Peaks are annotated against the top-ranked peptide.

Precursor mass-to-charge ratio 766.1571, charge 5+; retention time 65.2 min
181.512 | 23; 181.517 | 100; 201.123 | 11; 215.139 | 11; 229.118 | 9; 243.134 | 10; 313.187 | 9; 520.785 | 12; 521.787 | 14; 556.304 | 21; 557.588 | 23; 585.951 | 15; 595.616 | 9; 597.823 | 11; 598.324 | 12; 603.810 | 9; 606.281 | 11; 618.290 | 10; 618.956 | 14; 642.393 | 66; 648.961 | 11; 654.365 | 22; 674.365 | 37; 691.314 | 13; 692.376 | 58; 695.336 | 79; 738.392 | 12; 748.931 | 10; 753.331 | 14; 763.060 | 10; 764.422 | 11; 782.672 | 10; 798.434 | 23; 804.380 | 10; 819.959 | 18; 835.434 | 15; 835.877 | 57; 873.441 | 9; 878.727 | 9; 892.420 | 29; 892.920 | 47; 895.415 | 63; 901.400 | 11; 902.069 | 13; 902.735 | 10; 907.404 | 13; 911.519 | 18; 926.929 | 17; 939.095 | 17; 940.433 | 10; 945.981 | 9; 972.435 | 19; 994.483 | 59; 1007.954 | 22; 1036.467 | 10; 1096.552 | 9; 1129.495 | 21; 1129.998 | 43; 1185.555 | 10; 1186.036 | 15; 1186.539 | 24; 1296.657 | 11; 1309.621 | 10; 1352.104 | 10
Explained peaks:
695.336 → y6
895.415 → y8
994.483 → y9
1309.621 → y12
835.877 → b14++
557.588 → b14+++
892.420 → b15++
972.435 → b16++
1007.954 → b17++
1036.467 → b18++
691.314 → b18+++
1129.495 → b20++
753.331 → b20+++
1186.036 → b21++
907.404 → b24+++
892.920 → b15++ isotope
1129.998 → b20++ isotope
1186.539 → b21++ isotope
Proposed peptides:
1) STHEDKEFVHIAM(+15.99)ELC(+57.02)AGGELFDSIVEAGNFTEK	strong
Modifications: oxidation on M13 and carbamidomethylation on C16
Calculated monoisotopic mass: 3825.7502 Da
Error: -0.3 ppm
Bonds covered: 12 of 33
Precursor neutral mass: 3825.749 Da
Residues whose order the peaks leave open: S1-E14, G19-E20, D23-S24, E27-A28, G29-K34

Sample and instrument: Sample source (organism): Chlamydomonas reinhardtii. Conditions of this sample: strain: CC-4422 (dhc1b-3, mt+); genotype: dhc1b-3 temperature-sensitive dynein-2 heavy chain mutant; material: cilia; treatment: 34 °C for 10 hours, in situ DSSO cross-linking; medium: Tris-acetate-phosphate (TAP); extract: DSSO cross-linked peptides, size exclusion chromatography fraction; fraction: SEC B2. Cleavage enzyme: trypsin. The mass spectrometer was Orbitrap Eclipse.